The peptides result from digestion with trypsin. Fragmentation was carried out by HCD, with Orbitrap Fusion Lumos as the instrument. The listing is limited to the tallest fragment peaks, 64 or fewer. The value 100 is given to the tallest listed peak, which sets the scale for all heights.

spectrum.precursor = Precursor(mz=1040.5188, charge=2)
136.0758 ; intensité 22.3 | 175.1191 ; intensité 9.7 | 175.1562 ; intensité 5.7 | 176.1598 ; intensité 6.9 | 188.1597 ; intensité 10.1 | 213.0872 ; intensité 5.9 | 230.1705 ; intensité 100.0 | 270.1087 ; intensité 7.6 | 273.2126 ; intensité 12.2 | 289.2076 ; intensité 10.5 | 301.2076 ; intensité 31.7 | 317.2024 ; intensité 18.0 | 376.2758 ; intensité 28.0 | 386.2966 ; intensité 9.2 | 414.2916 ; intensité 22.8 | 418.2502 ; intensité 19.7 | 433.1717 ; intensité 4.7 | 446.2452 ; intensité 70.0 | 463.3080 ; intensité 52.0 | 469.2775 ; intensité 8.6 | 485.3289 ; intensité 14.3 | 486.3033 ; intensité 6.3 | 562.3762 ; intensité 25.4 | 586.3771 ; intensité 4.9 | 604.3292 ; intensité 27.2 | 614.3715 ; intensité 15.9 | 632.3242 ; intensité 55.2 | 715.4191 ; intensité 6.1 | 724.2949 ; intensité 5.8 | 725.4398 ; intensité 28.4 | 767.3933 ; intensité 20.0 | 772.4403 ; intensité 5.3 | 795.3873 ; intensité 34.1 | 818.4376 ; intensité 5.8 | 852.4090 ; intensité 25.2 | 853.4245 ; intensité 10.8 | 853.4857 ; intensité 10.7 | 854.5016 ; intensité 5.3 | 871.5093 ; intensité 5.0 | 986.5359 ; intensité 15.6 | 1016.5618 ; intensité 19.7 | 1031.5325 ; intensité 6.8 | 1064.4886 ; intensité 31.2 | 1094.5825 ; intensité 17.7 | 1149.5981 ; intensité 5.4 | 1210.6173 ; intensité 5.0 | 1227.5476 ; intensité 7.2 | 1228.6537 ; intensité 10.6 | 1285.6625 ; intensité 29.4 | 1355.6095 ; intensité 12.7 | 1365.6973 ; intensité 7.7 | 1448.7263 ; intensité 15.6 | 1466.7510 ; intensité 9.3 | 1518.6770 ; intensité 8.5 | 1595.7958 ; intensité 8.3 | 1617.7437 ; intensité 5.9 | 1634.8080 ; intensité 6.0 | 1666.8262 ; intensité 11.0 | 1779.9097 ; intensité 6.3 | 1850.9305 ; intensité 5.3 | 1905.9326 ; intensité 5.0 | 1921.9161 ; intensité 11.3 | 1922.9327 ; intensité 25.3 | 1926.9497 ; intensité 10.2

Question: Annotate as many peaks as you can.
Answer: 376.2758 is y1 +K[TMT6plex]; 463.3080 is y2 +S; 562.3762 is y3 +V; 725.4398 is y4 +Y; 1016.5618 is y6 +YQ; 1285.6625 is y9 +GPD; 1448.7263 is y10 +Y; 1634.8080 is y11 +W; 317.2024 is b1 +[TMT6plex]-S; 446.2452 is b2 +E; 632.3242 is b3 +W; 795.3873 is b4 +Y; 852.4090 is b5 +G; 1064.4886 is b7 +PD; 1227.5476 is b8 +Y; 1355.6095 is b9 +Q; 1518.6770 is b10 +Y; 1617.7437 is b11 +V; 289.2076 is a1; 418.2502 is a2; 604.3292 is a3; 767.3933 is a4; 213.0872 is PD internal; 270.1087 is GPD internal; 433.1717 is YGPD internal; 136.0758 is imm Y; 230.1705 is tag ion; 853.4245 is b5 iso1

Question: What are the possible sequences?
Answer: [TMT6plex]-SEWYGPDYQYVSK[TMT6plex]
Estimated confidence: 90%
Alternative assignments: none

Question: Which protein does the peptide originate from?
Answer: NAD(P)H-quinone oxidoreductase subunit H (ndhH, Q31ME6), residues 302 to 314.

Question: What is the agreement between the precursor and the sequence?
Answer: The theoretical value, m/z 1040.5250, yields a relative error of -6.0 ppm.